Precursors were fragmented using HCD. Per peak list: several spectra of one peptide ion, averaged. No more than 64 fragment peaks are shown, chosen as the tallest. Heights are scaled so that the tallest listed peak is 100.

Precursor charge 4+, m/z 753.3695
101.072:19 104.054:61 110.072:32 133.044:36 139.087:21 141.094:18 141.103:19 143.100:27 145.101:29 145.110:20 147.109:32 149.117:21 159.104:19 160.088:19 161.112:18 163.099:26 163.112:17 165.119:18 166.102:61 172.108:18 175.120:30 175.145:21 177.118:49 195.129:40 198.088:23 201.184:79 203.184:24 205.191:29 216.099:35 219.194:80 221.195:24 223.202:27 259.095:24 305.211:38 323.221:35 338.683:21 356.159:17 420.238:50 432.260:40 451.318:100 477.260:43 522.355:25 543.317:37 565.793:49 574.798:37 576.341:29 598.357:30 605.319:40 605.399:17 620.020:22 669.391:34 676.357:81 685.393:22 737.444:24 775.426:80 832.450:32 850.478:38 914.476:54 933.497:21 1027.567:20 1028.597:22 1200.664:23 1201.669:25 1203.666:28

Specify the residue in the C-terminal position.
K, lysine.

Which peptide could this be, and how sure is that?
{"(+304.21)-N(+0.98)GQAVGTNTIGSSEAC(+57.02)MLGGMAM(+15.99)K(+304.21)": "98%"}

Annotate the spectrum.
101.072 -> Q immonium; 104.054 -> M immonium; 133.044 -> C(cam) immonium; 305.211 -> tag ion; 420.238 -> b1; 451.318 -> y1; 477.260 -> b2; 598.357 -> y2; 605.319 -> b3; 605.399 -> y3-CH4SO; 669.391 -> y3; 676.357 -> b4; 775.426 -> b5; 832.450 -> b6; 850.478 -> y6-CH4SO; 914.476 -> y6; 933.497 -> b7; 1027.567 -> y7

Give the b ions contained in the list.
b1, b2, b3, b4, b5, b6 and b7.

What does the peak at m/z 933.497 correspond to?
You are looking at b7 at m/z 933.497, which corresponds to the first 7 residues (NGQAVGT), charge 1+.

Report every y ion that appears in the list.
y1, y2, y3, y6 and y7.